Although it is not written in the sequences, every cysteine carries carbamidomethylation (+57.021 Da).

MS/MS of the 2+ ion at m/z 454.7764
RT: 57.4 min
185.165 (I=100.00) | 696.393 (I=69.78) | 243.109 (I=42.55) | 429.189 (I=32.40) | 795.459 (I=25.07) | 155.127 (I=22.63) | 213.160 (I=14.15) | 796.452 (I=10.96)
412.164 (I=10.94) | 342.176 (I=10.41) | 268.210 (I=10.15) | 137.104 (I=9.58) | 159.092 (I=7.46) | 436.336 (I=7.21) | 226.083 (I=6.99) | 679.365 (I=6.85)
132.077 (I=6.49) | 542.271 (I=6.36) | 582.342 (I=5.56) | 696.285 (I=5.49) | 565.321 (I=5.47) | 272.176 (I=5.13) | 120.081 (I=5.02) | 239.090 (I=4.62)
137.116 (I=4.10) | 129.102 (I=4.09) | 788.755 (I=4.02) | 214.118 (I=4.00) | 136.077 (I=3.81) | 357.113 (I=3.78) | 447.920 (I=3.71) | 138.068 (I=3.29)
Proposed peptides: {"LVNQWIK[Label:13C(6)15N(2)]": "99%"}
Elemental formula: C37[13C]6H69N9[15N]2O10
Share of listed intensity explained: 79%
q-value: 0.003
Protein's organism: Homo sapiens
Order taken from the database: Q4-W5
Annotation: {"y1-H2O": 137.116, "y1": 155.127, "imm W": 159.092, "a2": 185.165, "b2": 213.160, "int VN": 214.118, "int NQ": 243.109, "y2": 268.210, "int VNQ": 342.176, "int NQW": 429.189, "int NQWI": 542.271, "y4-NH3": 565.321, "y4": 582.342, "y5-NH3": 679.365, "y5": 696.393, "y6": 795.459}

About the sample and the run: Species: Homo sapiens. The sample: strain: MKN-45; material: cells; health: stomach cancer; fraction: fraction 7. Digested with trypsin. Instrument used: Q Exactive. Fragmentation used: HCD.